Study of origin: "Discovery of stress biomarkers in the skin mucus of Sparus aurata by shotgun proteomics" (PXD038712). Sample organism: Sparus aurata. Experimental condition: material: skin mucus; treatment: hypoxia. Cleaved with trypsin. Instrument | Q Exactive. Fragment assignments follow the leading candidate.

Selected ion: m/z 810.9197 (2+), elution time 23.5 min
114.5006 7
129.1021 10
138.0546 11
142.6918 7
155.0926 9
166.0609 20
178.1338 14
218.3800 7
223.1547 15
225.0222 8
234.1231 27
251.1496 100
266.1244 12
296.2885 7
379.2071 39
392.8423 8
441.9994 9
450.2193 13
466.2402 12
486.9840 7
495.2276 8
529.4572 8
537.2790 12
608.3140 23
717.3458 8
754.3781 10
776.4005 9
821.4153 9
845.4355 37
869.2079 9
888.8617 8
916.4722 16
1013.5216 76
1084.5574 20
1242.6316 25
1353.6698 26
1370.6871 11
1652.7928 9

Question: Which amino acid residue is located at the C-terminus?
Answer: K, that is, lysine.

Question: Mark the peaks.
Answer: y(4) = 450.22, y(8) = 845.44, y(9) +A = 916.47, y(10) +P = 1013.52, y(11) +A = 1084.56, y(13) +SA = 1242.63, y(14) +Q = 1370.69, y(15) 2+ +H = 754.38, b(2) +LH = 251.15, b(3) +Q = 379.21, b(4) +S = 466.24, b(5) +A = 537.28, b(6) +A = 608.31, b(8) +PA = 776.40, y(1)-H2O = 129.10, y(14)-NH3 = 1353.67, a(2) = 223.15, HQ internal = 266.12

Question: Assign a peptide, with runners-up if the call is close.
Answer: LHQSAAPAPNALSTDK (confidence 0.99)

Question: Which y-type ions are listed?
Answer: y4, y8, y9, y10, y11, y13, y14 and y15.

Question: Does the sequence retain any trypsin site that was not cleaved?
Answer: No site was missed.

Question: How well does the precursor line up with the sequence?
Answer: Calc. m/z 810.9206, error -1.2 ppm.